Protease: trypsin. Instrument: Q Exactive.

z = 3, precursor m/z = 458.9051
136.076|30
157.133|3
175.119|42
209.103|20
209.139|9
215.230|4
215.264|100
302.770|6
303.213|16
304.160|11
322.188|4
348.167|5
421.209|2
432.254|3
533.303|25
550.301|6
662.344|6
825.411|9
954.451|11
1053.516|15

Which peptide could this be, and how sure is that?
IAHVEYETEKR [very high, 99%]

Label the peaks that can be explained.
mz,ion
136.076,imm Y
157.133,a2
175.119,y1
209.103,int. AH
303.213,y2
322.188,b3
421.209,y10^3+
432.254,y3
533.303,y4
550.301,b5
662.344,y5
825.411,y6
954.451,y7
1053.516,y8